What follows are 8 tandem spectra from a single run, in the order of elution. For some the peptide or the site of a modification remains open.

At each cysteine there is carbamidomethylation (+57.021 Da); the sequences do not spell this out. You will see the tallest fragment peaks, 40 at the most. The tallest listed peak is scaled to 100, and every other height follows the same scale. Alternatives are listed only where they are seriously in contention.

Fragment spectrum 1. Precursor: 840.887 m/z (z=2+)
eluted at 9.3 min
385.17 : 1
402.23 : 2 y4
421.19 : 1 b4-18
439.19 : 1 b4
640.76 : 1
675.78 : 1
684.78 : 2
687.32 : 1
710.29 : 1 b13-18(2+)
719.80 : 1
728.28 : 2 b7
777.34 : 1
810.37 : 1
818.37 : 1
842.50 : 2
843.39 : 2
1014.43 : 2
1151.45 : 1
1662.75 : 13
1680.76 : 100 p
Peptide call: HATESSDWVHESAPK
Est. probability: 60%
Other candidates: something unlisted, 40%

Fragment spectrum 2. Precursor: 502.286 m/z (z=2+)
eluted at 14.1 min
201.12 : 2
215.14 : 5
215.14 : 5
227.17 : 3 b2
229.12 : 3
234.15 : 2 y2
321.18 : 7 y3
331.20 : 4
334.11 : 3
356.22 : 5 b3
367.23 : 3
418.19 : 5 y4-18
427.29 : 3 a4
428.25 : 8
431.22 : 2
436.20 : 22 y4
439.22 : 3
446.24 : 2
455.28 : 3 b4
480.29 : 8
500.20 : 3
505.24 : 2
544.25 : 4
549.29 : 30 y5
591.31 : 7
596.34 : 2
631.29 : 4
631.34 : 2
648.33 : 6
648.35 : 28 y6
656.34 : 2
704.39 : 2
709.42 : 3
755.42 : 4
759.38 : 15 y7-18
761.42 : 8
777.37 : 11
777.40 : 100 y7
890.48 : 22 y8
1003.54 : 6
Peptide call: LIEVIDSSK
Est. probability: 99%
Calculated mass: 1002.5597 Da
Explained intensity: 68%

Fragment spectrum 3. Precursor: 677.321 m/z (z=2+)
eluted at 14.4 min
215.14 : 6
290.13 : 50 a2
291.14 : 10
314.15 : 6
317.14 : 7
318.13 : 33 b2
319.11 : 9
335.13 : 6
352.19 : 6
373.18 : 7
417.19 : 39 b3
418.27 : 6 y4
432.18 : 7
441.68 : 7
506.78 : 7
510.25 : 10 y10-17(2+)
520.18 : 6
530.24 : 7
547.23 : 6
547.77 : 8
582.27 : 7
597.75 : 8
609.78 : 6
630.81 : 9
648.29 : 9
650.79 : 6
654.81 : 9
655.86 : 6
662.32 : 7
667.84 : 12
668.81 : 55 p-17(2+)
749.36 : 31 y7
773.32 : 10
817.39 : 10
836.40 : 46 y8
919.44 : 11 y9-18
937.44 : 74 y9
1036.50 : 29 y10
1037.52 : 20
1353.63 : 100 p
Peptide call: WMVTSSEDGTIK
Est. probability: 90%
Calculated mass: 1352.6282 Da
Explained intensity: 68%

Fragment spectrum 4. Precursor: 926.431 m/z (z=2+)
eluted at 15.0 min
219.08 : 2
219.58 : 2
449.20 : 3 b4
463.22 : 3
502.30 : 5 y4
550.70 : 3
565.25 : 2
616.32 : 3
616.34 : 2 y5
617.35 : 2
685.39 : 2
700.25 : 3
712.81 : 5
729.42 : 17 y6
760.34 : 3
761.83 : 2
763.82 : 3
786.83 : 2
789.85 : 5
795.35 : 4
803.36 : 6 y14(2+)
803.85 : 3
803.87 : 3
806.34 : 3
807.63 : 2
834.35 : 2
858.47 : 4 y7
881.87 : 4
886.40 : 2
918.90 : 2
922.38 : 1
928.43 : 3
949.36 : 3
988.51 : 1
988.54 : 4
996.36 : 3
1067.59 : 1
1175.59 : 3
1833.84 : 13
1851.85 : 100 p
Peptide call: FVSDNDGMQELNNIQK
Est. probability: 90%
Calculated mass: 1850.8469 Da
Explained intensity: 58%

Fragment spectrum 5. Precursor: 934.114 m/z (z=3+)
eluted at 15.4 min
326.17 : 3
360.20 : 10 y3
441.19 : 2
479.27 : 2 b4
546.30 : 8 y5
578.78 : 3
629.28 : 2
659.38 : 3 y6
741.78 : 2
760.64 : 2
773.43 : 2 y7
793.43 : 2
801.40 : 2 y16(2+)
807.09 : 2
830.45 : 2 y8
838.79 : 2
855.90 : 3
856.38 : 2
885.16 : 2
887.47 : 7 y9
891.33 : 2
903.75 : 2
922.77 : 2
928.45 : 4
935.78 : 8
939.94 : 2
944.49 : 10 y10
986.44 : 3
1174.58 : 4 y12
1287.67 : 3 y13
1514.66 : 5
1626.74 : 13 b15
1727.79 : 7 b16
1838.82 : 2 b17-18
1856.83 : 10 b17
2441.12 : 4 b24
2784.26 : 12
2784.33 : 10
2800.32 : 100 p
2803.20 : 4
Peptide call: EHVLSM(+15.99)SNDGLDAQLTEGGGNLSVGQR
Est. probability: 90%
Calculated mass: 2799.3093 Da
Explained intensity: 71%

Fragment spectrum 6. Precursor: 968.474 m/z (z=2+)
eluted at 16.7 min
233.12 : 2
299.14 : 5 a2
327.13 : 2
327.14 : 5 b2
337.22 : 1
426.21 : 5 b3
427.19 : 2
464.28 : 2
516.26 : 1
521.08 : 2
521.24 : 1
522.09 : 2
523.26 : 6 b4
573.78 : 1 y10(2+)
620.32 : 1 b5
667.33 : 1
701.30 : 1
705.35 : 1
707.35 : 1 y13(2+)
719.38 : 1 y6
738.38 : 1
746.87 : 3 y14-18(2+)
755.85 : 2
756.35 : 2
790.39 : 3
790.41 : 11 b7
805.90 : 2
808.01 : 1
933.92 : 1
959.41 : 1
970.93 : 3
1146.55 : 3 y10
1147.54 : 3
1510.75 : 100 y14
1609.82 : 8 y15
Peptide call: YYVPPGIPTNDTSNLER
Est. probability: 90%
Calculated mass: 1934.9374 Da
Explained intensity: 79%

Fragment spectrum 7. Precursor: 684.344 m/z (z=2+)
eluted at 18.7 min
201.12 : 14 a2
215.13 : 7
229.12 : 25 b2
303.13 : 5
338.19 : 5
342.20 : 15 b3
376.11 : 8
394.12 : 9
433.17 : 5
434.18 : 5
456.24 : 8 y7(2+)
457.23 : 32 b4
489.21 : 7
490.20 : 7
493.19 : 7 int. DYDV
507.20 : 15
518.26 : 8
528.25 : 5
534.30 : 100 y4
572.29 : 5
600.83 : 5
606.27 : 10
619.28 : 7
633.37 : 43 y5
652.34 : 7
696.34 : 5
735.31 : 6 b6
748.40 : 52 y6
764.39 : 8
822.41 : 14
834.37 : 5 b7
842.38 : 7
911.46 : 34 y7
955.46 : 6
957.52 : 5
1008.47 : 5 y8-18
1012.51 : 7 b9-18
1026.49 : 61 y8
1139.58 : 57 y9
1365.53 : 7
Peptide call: DIIDYDVPVYR
Est. probability: 99%
Calculated mass: 1366.6769 Da
Explained intensity: 73%

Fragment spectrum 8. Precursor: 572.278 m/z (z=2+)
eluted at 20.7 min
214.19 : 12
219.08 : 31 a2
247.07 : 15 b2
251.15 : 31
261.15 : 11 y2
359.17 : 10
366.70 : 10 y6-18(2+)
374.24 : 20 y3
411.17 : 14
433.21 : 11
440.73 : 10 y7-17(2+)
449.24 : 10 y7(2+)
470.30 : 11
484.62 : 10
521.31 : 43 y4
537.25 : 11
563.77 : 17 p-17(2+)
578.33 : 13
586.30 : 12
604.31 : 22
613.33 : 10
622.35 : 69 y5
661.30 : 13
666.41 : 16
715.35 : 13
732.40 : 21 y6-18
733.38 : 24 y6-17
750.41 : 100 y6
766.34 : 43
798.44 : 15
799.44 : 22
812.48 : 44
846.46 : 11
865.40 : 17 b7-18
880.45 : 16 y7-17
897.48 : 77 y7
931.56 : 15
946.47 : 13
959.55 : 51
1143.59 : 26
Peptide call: DMFQTFLNK
Est. probability: 99%
Calculated mass: 1142.5430 Da
Explained intensity: 52%

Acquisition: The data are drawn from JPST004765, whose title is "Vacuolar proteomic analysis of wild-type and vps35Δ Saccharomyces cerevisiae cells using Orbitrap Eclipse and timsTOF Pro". Source organism: Saccharomyces cerevisiae. Recorded for this sample: strain: BY4741; material: isolated vacuoles; genotype: wild type; time: stationary phase. The digestion used trypsin.